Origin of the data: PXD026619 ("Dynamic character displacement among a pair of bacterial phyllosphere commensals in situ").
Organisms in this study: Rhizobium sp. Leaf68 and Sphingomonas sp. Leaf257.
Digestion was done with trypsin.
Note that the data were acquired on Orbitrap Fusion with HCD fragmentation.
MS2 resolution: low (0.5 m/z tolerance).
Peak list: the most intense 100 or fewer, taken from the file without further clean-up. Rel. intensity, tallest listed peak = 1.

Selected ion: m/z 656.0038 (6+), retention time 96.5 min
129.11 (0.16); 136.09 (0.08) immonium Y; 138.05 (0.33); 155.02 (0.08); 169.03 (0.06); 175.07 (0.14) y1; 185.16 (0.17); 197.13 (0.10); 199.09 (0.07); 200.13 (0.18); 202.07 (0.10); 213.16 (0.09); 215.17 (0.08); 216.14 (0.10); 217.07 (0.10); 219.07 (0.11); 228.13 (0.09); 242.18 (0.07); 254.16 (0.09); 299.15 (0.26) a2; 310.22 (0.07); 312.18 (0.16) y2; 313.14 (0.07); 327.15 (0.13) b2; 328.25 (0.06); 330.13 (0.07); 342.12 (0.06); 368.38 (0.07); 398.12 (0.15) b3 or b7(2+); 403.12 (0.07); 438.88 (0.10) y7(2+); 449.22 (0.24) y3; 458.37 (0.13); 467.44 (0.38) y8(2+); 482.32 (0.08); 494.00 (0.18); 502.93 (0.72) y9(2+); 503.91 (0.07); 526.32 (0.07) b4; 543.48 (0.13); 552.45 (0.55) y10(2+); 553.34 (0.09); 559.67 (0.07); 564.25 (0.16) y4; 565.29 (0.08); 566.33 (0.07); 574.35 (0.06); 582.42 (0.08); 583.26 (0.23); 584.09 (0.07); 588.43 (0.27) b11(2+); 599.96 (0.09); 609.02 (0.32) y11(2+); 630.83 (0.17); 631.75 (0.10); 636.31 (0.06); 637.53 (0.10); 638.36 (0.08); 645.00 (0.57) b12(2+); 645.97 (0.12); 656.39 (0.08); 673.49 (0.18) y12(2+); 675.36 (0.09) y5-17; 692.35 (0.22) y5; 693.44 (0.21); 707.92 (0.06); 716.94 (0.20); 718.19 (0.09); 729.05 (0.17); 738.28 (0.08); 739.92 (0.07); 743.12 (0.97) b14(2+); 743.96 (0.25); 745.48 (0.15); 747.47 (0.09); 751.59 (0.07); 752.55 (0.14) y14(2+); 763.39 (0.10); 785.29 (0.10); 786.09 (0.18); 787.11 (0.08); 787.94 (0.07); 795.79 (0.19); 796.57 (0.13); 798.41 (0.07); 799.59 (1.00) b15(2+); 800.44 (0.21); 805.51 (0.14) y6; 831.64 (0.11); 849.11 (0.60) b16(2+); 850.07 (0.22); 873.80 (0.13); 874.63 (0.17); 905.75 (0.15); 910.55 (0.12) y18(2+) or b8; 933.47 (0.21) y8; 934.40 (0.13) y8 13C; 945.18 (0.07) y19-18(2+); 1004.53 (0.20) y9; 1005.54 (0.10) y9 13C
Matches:
1. YYAKPGDDAHGLPVIVLTNSGTASASEIVAGALQDHHR, probability 98%
Molecular formula: C172H268N50O56 | Calculated mass: 3929.9660 Da | Error: +3.3 ppm | Intensity explained: 52% | Cleavages seen: 20 of 37 | Measured neutral mass: 3929.979 Da | Order not shown by the fragments: A3-K4, P5-G11, P13-V14, L17-S24, A25-S26